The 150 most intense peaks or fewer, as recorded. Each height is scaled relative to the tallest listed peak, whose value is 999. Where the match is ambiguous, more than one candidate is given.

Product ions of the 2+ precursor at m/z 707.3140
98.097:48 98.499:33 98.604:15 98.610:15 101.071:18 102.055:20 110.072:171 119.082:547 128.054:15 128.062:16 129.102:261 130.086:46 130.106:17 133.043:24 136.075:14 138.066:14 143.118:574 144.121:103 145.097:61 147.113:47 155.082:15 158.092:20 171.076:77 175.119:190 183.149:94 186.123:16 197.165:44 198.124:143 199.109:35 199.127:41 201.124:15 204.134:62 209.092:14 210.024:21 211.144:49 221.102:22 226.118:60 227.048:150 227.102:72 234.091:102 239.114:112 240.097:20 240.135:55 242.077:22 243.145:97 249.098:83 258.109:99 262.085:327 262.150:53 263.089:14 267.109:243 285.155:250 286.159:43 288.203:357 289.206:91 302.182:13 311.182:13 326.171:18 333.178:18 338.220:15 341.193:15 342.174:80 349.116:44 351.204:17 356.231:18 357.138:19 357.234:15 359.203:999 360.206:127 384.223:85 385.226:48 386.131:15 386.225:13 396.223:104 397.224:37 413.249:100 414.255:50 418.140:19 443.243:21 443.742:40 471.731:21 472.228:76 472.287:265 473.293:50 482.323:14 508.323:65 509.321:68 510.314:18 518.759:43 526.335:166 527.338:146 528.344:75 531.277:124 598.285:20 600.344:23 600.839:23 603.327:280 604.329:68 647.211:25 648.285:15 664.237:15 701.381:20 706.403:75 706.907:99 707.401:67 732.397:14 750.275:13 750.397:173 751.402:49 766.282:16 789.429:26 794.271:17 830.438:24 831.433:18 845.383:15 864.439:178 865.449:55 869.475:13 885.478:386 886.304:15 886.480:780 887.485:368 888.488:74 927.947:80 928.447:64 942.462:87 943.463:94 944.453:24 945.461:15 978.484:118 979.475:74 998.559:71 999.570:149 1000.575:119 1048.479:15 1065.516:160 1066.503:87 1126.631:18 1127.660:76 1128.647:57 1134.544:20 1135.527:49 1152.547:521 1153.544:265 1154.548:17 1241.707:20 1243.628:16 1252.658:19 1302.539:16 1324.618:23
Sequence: TC(+57.02)SSNNFMLPSR, probability 0.99
Mods: carbamidomethylation on C2
Theoretical neutral mass: 1412.6177 Da
Error: -3.0 ppm
Matched intensity: 32%
Bonds covered: 10 of 11
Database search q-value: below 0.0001
From protein: Group XV phospholipase A2 (NEMVEDRAFT_v1g192479, A7SQQ2)
Fragment assignments: 133.043 (imm. C(cam)), 158.092 (y1-NH3), 175.119 (y1), 234.091 (a2), 262.085 (b2), 262.150 (y2), 263.089 (b2 13C), 341.193 (y3-H2O), 342.174 (y3-NH3), 349.116 (b3), 359.203 (y3), 360.206 (y3 13C), 418.140 (b4-H2O), 472.287 (y4), 473.293 (y4 13C), 603.327 (y5), 604.329 (y5 13C), 647.211 (b6-NH3), 648.285 (y11-NH3++), 664.237 (b6), 750.397 (y6), 751.402 (y6 13C), 794.271 (b7-NH3), 864.439 (y7), 865.449 (y7 13C), 978.484 (y8), 1048.479 (y9-NH3), 1065.516 (y9), 1134.544 (y10-H2O), 1135.527 (y10-NH3), 1152.547 (y10), 1153.544 (y10 13C), 1154.548 (y10 13C2)

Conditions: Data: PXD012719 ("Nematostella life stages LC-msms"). The sample analysed here came from Nematostella vectensis. Proteolysis was carried out with trypsin. The mass spectrometer used was Q Exactive, with HCD as the fragmentation method.